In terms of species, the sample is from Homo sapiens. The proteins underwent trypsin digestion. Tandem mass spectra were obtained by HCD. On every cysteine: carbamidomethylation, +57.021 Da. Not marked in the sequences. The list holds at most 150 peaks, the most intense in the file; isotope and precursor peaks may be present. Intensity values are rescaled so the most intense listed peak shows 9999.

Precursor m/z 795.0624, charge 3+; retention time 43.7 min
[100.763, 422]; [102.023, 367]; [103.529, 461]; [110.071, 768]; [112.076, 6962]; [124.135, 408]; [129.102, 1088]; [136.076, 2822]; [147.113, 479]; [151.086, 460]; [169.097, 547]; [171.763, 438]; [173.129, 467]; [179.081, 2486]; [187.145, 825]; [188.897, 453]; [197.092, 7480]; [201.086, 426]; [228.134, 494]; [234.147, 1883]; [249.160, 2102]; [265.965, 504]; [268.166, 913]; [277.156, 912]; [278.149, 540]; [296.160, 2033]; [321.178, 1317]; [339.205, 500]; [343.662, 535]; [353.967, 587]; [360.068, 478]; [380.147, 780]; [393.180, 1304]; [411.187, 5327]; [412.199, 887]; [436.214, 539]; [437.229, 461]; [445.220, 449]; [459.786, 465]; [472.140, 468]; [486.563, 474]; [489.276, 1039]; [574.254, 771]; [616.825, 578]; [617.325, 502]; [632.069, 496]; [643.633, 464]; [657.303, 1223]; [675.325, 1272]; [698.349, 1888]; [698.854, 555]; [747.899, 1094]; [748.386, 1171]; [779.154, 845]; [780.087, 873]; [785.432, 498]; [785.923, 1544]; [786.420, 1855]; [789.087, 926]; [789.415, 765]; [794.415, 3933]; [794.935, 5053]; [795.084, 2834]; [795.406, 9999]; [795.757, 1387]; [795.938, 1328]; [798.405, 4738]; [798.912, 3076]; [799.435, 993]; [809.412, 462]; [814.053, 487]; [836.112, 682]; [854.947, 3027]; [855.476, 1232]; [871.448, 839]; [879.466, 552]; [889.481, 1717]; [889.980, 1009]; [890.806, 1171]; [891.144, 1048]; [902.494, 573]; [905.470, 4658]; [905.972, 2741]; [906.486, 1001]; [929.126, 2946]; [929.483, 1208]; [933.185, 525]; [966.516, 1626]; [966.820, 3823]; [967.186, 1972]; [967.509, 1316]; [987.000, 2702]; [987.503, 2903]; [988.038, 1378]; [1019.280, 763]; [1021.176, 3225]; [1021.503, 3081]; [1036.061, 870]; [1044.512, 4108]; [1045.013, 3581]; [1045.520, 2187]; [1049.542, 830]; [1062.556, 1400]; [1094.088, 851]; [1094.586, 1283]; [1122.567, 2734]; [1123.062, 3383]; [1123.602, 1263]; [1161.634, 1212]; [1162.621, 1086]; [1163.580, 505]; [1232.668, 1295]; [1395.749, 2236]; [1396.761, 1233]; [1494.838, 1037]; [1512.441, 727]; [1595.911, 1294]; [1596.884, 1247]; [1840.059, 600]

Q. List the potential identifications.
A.
  [Acetyl]-PGVDYTITVYAVTGRGDSPASSK 0.99

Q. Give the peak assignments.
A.
- a1, 112.076
- y1-H2O, 129.102
- imm. Y, 136.076
- y1, 147.113
- a2, 169.097
- b2-H2O, 179.081
- b2, 197.092
- y2, 234.147
- a3, 268.166
- b3-H2O, 278.149
- b3, 296.160
- y3, 321.178
- internal DYT, 380.147
- b4-H2O, 393.180
- b4, 411.187
- y5, 489.276
- b5, 574.254
- y13²⁺, 616.825
- y13²⁺ iso1, 617.325
- y14²⁺, 698.349
- y14²⁺ iso1, 698.854
- y16²⁺, 798.405
- y16²⁺ iso1, 798.912
- b15-H2O²⁺, 809.412
- y17²⁺, 854.947
- y18²⁺, 905.470
- y18²⁺ iso1, 905.972
- y19²⁺, 987.000
- y19²⁺ iso1, 987.503
- y20²⁺, 1044.512
- y20²⁺ iso1, 1045.013
- y20²⁺ iso2, 1045.520
- y22²⁺, 1122.567
- y22²⁺ iso1, 1123.062

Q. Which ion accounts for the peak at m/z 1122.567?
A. m/z 1122.567 is identified as y22²⁺, representing the last 22 residues (GVDYTITVYAVTGRGDSPASSK), charge 2+.